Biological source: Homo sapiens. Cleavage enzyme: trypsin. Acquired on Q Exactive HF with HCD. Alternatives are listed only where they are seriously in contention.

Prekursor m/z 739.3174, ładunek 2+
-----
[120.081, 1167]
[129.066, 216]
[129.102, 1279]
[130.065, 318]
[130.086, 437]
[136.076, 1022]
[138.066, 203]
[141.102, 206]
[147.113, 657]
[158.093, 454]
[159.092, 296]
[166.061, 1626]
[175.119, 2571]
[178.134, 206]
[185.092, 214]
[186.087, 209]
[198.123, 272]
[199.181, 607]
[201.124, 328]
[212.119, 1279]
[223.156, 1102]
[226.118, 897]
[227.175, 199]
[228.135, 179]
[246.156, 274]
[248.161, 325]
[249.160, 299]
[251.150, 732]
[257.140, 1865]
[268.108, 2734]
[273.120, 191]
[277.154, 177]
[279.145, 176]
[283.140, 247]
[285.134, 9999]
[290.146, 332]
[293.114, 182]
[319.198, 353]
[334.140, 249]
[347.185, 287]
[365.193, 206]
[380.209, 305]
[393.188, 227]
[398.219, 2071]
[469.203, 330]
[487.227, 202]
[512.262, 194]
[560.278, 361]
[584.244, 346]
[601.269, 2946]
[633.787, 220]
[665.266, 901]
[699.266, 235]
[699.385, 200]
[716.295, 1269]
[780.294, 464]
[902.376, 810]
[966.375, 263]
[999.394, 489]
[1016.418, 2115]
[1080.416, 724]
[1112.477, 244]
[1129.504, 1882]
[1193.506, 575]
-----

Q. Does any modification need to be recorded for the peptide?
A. Yes, as follows: oxidation on M9.

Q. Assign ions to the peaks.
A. {"Imm-F": 120.081, "y1-NH3+": 158.093, "Imm-W": 159.092, "y1+": 175.119, "internal-HI-CO": 223.156, "internal-IN": 228.135, "internal-HI": 251.150, "a2+": 257.140, "y2-NH3+": 273.120, "b2+": 285.134, "y2+": 290.146, "internal-HIN": 365.193, "b3-H2O+": 380.209, "b3+": 398.219, "y4-CH4SO+": 487.227, "b4+": 512.262, "y5-CH4SO+": 601.269, "y5+": 665.266, "y6-CH4SO+": 716.295, "y6+": 780.294, "y7-CH4SO+": 902.376, "y7+": 966.375, "y8-CH4SO+": 1016.418, "y8+": 1080.416, "y9-CH4SO+": 1129.504, "y9+": 1193.506}

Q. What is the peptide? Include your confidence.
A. FHINWDNNM[+15.9949]DR
Match confidence: very high

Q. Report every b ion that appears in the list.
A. b2, b3 and b4.

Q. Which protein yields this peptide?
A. Histone chaperone ASF1B (ASF1B, Q9NVP2), residues 149 to 159.